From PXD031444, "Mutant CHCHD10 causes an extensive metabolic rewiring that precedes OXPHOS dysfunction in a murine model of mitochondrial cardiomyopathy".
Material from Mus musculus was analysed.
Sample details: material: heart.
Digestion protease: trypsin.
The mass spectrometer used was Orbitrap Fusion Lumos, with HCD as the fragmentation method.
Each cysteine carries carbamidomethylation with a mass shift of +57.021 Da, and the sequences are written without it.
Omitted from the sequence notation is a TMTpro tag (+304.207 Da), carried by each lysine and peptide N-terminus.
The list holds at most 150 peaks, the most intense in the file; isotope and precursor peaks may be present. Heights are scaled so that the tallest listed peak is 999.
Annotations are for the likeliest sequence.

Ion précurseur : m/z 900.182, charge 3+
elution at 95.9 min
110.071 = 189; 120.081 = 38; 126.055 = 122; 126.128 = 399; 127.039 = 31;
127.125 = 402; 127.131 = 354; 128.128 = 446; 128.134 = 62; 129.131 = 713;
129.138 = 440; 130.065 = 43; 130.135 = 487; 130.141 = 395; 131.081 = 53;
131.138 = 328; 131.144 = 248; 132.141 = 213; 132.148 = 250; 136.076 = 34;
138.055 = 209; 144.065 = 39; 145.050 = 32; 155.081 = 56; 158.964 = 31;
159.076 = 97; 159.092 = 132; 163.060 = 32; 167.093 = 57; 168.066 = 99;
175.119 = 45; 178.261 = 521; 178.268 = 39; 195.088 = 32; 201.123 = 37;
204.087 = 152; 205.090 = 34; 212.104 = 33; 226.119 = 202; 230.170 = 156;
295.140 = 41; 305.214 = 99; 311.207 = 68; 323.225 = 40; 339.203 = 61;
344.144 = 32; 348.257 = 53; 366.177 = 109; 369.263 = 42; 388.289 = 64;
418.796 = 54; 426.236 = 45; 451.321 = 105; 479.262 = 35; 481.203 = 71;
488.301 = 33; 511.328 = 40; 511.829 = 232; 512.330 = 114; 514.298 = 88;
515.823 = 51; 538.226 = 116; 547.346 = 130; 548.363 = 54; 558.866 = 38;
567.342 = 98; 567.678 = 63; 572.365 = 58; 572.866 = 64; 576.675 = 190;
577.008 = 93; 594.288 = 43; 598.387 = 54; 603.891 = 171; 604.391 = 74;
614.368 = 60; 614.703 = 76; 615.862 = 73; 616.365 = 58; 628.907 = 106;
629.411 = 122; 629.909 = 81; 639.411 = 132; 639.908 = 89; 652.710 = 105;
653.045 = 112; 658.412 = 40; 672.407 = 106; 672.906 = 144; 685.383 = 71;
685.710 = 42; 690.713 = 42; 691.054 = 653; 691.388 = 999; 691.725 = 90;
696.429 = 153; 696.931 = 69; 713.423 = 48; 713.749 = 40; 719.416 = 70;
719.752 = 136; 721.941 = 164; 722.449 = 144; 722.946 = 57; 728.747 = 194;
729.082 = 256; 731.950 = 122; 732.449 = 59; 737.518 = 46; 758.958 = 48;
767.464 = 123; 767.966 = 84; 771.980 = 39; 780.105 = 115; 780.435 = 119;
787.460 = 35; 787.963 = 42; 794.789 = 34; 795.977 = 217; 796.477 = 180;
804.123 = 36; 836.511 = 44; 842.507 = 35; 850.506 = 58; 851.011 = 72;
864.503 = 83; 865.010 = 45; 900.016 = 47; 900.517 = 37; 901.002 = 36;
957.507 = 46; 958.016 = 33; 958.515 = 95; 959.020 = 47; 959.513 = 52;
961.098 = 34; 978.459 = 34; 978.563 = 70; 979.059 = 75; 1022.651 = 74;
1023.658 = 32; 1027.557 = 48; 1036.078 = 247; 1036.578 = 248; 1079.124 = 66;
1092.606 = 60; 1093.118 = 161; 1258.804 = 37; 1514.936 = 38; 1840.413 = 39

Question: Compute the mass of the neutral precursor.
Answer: It is 2697.524 Da, since (m/z − 1.00728) × 3 gives that value.

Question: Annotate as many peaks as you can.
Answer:
b1 +K: 737.518
b1^2+: 369.263
b2^2+ +V: 418.796
b4 +AD: 1022.651
b4^2+: 511.829
b5^2+ +A: 547.346
b6^2+ +L: 603.891
b7^2+ +A: 639.411
b8^2+ +N: 696.429
b9^2+ +A: 731.950
b10^2+ +A: 767.464
b11^2+ +G: 795.977
b12^2+ +H: 864.503
b14^2+ +LD: 978.563
b15^2+ +D: 1036.078
y2-H2O: 159.076
b10-NH3^2+: 758.958
b11-NH3^2+: 787.460
b15-NH3^2+: 1027.557
internal PGA: 226.119
internal LPGA: 339.203
internal LDD: 344.144
internal HLD: 366.177
internal PGALS: 426.236
internal HLDD: 481.203
Imm-H: 110.071
intact tag: 305.214
reporter ion: 126.128
reporter ion: 127.125
reporter ion: 127.131
reporter ion: 128.128
reporter ion: 128.134
reporter ion: 129.131
reporter ion: 129.138
reporter ion: 130.135
reporter ion: 130.141
reporter ion: 131.138
reporter ion: 131.144
reporter ion: 132.141
reporter ion: 132.148
b4^2+ isotope: 512.330
b6^2+ isotope: 604.391
b7^2+ isotope: 639.908
b8^2+ isotope: 696.931
b9^2+ isotope: 732.449
b10^2+ isotope: 767.966
b11-NH3^2+ isotope: 787.963
b11^2+ isotope: 796.477
b12^2+ isotope: 865.010
b14^2+ isotope: 979.059
b4 isotope: 1023.658
b15^2+ isotope: 1036.578

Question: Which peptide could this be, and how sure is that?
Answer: KVADALANAAGHLDDLPGALSA (prob. 0.90)

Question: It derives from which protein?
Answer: Alpha globin 1 (Hba-a1, Q91VB8), residues 62 to 83; it is shared, with other genes numbering 5.

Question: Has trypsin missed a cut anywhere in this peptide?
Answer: Total missed: 1 (after K1).